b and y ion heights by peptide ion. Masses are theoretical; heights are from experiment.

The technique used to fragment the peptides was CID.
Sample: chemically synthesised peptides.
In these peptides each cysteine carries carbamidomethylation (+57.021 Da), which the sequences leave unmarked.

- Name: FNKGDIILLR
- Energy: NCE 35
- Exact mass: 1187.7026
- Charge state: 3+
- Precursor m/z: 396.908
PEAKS
m/z 144.61 intensiteit 1 y2^2
m/z 175.12 intensiteit 10 y1
m/z 195.61 intensiteit 1 b3^2
m/z 224.12 intensiteit 1 b4^2
m/z 257.69 intensiteit 26 y4^2
m/z 262.12 intensiteit 3 b2
m/z 281.63 intensiteit 6 b5^2
m/z 288.20 intensiteit 46 y2
m/z 314.23 intensiteit 4 y5^2
m/z 338.18 intensiteit 26 b6^2
m/z 371.74 intensiteit 6 y6^2
m/z 390.21 intensiteit 1 b3
m/z 394.72 intensiteit 1 b7^2
m/z 401.29 intensiteit 100 y3
m/z 447.24 intensiteit 1 b4
m/z 451.26 intensiteit 10 b8^2
m/z 464.30 intensiteit 6 y8^2
m/z 507.80 intensiteit 1 b9^2
m/z 514.37 intensiteit 39 y4
m/z 521.32 intensiteit 8 y9^2
m/z 562.26 intensiteit 13 b5
m/z 627.46 intensiteit 2 y5
m/z 675.35 intensiteit 56 b6
m/z 742.48 intensiteit 1 y6
m/z 788.43 intensiteit 13 b7
m/z 799.50 intensiteit 1 y7
m/z 901.51 intensiteit 1 b8

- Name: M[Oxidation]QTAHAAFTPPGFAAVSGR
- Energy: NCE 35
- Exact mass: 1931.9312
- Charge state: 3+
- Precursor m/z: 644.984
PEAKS
m/z 232.14 intensiteit 1 y2
m/z 245.14 intensiteit 2 y5^2
m/z 276.10 intensiteit 4 b2
m/z 280.66 intensiteit 1 y6^2
m/z 293.13 intensiteit 1 b5^2
m/z 319.17 intensiteit 6 y3
m/z 328.64 intensiteit 2 b6^2
m/z 354.20 intensiteit 1 y7^2
m/z 364.16 intensiteit 2 b7^2
m/z 377.15 intensiteit 2 b3
m/z 418.24 intensiteit 4 y4
m/z 431.23 intensiteit 3 y9^2
m/z 437.70 intensiteit 9 b8^2
m/z 448.19 intensiteit 1 b4
m/z 479.76 intensiteit 100 y10^2
m/z 488.22 intensiteit 18 b9^2
m/z 489.28 intensiteit 9 y5
m/z 530.28 intensiteit 18 y11^2
m/z 536.75 intensiteit 12 b10^2
m/z 560.32 intensiteit 13 y6
m/z 585.24 intensiteit 11 b5
m/z 585.27 intensiteit 11 b11^2
m/z 639.34 intensiteit 7 y13^2
m/z 656.28 intensiteit 3 b6
m/z 674.85 intensiteit 5 y14^2
m/z 687.32 intensiteit 8 b13^2
m/z 707.38 intensiteit 2 y7
m/z 722.84 intensiteit 22 b14^2
m/z 727.32 intensiteit 7 b7
m/z 743.38 intensiteit 4 y15^2
m/z 758.36 intensiteit 6 b15^2
m/z 764.40 intensiteit 3 y8
m/z 778.90 intensiteit 5 y16^2
m/z 851.41 intensiteit 12 b17^2
m/z 861.46 intensiteit 29 y9
m/z 874.39 intensiteit 7 b8
m/z 879.92 intensiteit 19 b18^2
m/z 893.46 intensiteit 3 y18^2
m/z 958.51 intensiteit 15 y10
m/z 975.44 intensiteit 41 b9
m/z 1059.56 intensiteit 2 y11
m/z 1072.49 intensiteit 1 b10
m/z 1169.54 intensiteit 1 b11
m/z 1206.63 intensiteit 1 y12
m/z 1226.56 intensiteit 1 b12

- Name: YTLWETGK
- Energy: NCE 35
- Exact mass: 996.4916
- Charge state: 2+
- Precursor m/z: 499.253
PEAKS
m/z 147.11 intensiteit 1 y1
m/z 204.13 intensiteit 2 y2
m/z 265.12 intensiteit 32 b2
m/z 305.18 intensiteit 8 y3
m/z 367.20 intensiteit 9 y6^2
m/z 378.20 intensiteit 2 b3
m/z 434.22 intensiteit 11 y4
m/z 564.28 intensiteit 3 b4
m/z 620.30 intensiteit 42 y5
m/z 693.32 intensiteit 2 b5
m/z 733.39 intensiteit 100 y6
m/z 794.37 intensiteit 1 b6
m/z 834.44 intensiteit 10 y7
m/z 851.39 intensiteit 1 b7

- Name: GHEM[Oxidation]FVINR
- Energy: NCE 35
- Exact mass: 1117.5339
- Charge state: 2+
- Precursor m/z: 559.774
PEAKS
m/z 175.12 intensiteit 4 y1
m/z 195.09 intensiteit 40 b2
m/z 236.09 intensiteit 1 b4^2
m/z 251.16 intensiteit 22 y4^2
m/z 289.16 intensiteit 13 y2
m/z 324.13 intensiteit 24 b3
m/z 359.15 intensiteit 1 b6^2
m/z 398.21 intensiteit 1 y6^2
m/z 402.25 intensiteit 30 y3
m/z 415.70 intensiteit 1 b7^2
m/z 462.73 intensiteit 1 y7^2
m/z 471.17 intensiteit 11 b4
m/z 501.31 intensiteit 24 y4
m/z 531.26 intensiteit 20 y8^2
m/z 618.23 intensiteit 10 b5
m/z 648.38 intensiteit 28 y5
m/z 717.30 intensiteit 21 b6
m/z 795.42 intensiteit 42 y6
m/z 830.39 intensiteit 15 b7
m/z 924.46 intensiteit 100 y7
m/z 944.43 intensiteit 6 b8

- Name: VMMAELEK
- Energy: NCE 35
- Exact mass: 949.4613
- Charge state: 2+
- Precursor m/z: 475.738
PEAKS
m/z 147.11 intensiteit 1 y1
m/z 231.12 intensiteit 21 b2
m/z 276.16 intensiteit 1 y2
m/z 360.68 intensiteit 2 y6^2
m/z 362.16 intensiteit 3 b3
m/z 389.24 intensiteit 1 y3
m/z 426.20 intensiteit 2 y7^2
m/z 433.19 intensiteit 1 b4
m/z 518.28 intensiteit 2 y4
m/z 562.24 intensiteit 1 b5
m/z 589.32 intensiteit 13 y5
m/z 675.32 intensiteit 1 b6
m/z 720.36 intensiteit 100 y6
m/z 804.36 intensiteit 2 b7
m/z 851.40 intensiteit 6 y7

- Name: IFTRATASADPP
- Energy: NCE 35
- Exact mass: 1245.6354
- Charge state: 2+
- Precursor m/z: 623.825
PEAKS
m/z 213.12 intensiteit 38 y2
m/z 261.16 intensiteit 1 b2
m/z 328.15 intensiteit 9 y3
m/z 362.21 intensiteit 1 b3
m/z 381.22 intensiteit 1 b7^2
m/z 399.19 intensiteit 1 y4
m/z 443.22 intensiteit 2 y9^2
m/z 460.25 intensiteit 3 b9^2
m/z 486.22 intensiteit 7 y5
m/z 518.31 intensiteit 17 b4
m/z 557.26 intensiteit 25 y6
m/z 566.29 intensiteit 50 b11^2
m/z 567.28 intensiteit 28 y11^2
m/z 589.35 intensiteit 7 b5
m/z 658.30 intensiteit 1 y7
m/z 690.39 intensiteit 3 b6
m/z 729.34 intensiteit 2 y8
m/z 761.43 intensiteit 11 b7
m/z 848.46 intensiteit 6 b8
m/z 885.44 intensiteit 1 y9
m/z 919.50 intensiteit 18 b9
m/z 986.49 intensiteit 2 y10
m/z 1034.53 intensiteit 100 b10
m/z 1131.58 intensiteit 11 b11
m/z 1133.56 intensiteit 1 y11